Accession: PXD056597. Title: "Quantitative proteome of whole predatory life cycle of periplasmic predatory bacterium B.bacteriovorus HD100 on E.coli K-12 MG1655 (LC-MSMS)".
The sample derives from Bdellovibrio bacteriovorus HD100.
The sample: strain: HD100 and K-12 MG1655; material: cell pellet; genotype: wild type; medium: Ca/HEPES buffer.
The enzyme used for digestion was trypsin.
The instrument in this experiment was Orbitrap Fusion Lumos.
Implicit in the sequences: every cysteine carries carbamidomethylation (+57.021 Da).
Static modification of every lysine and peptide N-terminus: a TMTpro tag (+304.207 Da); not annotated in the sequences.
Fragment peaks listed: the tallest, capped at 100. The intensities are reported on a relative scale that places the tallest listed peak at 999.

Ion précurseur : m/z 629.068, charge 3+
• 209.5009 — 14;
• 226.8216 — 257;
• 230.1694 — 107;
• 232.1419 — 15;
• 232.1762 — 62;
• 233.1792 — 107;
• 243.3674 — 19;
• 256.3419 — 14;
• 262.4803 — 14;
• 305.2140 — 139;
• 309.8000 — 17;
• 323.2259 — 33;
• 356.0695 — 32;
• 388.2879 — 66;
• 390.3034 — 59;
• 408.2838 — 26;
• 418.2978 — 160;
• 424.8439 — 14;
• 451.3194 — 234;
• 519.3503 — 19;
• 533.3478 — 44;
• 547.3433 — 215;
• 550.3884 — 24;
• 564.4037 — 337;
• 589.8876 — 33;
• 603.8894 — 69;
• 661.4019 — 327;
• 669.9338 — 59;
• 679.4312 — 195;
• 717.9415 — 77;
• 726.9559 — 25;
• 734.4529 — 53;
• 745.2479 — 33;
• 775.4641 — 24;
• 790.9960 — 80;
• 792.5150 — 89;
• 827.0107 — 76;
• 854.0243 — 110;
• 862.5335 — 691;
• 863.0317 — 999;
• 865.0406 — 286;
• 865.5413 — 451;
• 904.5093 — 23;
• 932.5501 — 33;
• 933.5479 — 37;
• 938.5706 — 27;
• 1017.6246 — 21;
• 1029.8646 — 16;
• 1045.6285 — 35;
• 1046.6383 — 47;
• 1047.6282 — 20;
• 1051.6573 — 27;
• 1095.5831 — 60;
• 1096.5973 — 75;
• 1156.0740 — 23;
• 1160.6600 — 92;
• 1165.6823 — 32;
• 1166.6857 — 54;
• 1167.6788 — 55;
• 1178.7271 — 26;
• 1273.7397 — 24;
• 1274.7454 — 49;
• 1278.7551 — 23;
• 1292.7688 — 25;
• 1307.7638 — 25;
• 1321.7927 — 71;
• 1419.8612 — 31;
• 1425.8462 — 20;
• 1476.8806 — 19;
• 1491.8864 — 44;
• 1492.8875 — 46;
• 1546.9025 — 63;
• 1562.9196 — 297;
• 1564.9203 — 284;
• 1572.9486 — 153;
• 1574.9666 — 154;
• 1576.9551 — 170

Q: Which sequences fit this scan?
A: {"LENKIDLK": "secure"}

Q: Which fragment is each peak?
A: 564.4037 y2+, 661.4019 b6++, 451.3194 y1+, 547.3433 b2+, 679.4312 y3+, 418.2978 b1+, 305.2140 cleaved tag, 792.5150 y4+, 717.9415 b7++, 1321.7927 b6+, 603.8894 b5++, 669.9338 y6++, 390.3034 a1+, 734.4529 y7++, 775.4641 internal NKID, 519.3503 a2+

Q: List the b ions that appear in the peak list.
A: b1, b2, b5, b6 and b7.

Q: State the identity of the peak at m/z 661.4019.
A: m/z 661.4019 is due to b6++, that is, the first 6 residues (LENKID), charge 2+.

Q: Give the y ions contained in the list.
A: y1, y2, y3, y4, y6 and y7.

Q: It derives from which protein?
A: Phosphoenolpyruvate synthase (ppsA, Q6MIK2), residues 161 to 168.